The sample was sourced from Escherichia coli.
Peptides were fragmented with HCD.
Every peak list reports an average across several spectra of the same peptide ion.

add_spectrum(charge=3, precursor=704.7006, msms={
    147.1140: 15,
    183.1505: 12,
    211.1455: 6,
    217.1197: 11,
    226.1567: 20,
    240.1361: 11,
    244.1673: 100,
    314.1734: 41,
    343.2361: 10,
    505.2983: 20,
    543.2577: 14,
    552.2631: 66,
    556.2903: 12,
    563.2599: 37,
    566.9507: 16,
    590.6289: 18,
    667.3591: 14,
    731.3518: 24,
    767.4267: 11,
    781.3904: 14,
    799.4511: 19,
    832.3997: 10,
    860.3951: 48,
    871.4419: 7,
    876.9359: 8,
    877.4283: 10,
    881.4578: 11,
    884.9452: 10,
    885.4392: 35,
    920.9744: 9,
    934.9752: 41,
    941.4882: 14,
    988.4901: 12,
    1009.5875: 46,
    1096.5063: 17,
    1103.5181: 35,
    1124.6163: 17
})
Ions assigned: {"y1": 147.1140, "y2": 244.1673, "y3": 343.2361, "y7": 799.4511, "y9": 1009.5875, "y9²⁺": 505.2983, "y10": 1124.6163, "b5": 563.2599, "b7": 731.3518, "b8": 860.3951, "b9": 988.4901, "b10": 1103.5181, "b10²⁺": 552.2631, "b14²⁺": 781.3904, "b16²⁺": 885.4392, "b17²⁺": 934.9752, "y2-H2O": 226.1567, "b10-H2O²⁺": 543.2577, "a8": 832.3997, "int. PI-CO": 183.1505, "int. PI": 211.1455, "int. PITFHA": 667.3591}
Possible identities:
* GRGYEPAEKDPITFHAVPK - 99%
PTMs: none
Calculated mass: 2111.0800 Da
Explained intensity: 75%
Backbone bonds with an ion: 10 of 18
Stretches of unproven order: G1-E5, P6-A7, P11-I12, T13-F14, H15-A16